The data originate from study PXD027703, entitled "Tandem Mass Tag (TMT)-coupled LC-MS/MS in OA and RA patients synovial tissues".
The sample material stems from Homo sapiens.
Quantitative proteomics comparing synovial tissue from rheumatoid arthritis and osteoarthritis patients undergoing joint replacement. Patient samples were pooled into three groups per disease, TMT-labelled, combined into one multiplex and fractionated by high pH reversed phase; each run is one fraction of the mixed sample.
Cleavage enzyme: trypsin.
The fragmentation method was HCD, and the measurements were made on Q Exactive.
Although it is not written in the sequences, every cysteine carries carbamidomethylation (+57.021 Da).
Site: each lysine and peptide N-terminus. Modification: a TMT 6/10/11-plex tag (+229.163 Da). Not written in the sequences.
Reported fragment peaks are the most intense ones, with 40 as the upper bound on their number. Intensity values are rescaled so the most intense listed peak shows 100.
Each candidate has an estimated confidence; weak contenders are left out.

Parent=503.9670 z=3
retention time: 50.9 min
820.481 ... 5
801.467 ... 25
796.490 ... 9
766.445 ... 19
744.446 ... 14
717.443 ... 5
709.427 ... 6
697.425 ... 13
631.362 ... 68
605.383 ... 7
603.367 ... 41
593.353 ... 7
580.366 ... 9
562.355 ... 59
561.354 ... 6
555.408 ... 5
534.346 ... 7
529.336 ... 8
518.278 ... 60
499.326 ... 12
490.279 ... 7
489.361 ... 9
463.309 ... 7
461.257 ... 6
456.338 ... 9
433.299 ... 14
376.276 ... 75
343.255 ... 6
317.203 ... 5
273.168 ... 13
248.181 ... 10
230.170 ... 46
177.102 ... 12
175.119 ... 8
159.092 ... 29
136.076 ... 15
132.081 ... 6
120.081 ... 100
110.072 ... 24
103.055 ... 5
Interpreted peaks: 376.276 is y1+, 562.355 is y2+, 709.427 is y3+, 766.445 is y4+, 317.203 is b1+, 461.257 is b3+, 518.278 is b4+, 631.362 is b5+, 744.446 is b6+, 801.467 is b7+, 273.168 is y2-NH3++, 490.279 is a4+, 603.367 is a5+, 120.081 is imm(F), 159.092 is imm(W), 230.170 is whole tag
Rank 1: SSGGLLGFWK (0.99)
Share of listed intensity explained: 73% | Backbone bonds with an ion: 8 of 9 | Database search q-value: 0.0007 | Taxon: Homo sapiens | Neutral mass: 1508.879 Da